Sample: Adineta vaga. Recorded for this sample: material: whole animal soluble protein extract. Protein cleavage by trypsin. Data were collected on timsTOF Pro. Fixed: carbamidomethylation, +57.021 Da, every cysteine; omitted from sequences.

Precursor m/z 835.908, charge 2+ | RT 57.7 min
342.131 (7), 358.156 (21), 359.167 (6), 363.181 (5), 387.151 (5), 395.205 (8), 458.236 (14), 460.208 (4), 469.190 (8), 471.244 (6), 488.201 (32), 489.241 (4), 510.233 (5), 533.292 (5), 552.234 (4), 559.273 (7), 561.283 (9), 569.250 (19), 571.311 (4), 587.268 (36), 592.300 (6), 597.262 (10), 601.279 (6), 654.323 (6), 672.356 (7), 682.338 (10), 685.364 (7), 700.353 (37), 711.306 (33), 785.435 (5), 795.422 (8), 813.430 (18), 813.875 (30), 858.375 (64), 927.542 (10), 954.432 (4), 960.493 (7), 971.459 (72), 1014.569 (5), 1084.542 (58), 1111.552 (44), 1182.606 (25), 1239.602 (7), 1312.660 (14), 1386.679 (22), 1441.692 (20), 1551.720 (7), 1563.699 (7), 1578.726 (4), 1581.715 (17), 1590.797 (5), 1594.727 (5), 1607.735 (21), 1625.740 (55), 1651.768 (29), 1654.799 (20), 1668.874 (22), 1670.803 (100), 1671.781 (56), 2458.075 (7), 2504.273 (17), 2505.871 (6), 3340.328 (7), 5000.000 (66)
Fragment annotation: 342.131 b3-NH3 | 387.151 int. QEE | 395.205 y3 | 460.208 a4 | 471.244 int. EEVI | 488.201 b4 | 510.233 y4 | 559.273 a5 | 569.250 b5-H2O | 587.268 b5 | 597.262 y5 | 672.356 a6 | 682.338 b6-H2O | 700.353 b6 | 711.306 y6 | 785.435 a7 | 795.422 b7-H2O | 813.430 b7 | 858.375 y7 | 954.432 y8-NH3 | 960.493 b8 | 971.459 y8 | 1084.542 y9 | 1312.660 y11 | 1441.692 y12 | 1670.803 parent
Assignment: TQEEVILFNSDGYR (near certain)
Mods: none
Molecular formula: C73H111N19O26
Precursor neutral mass: 1669.801 Da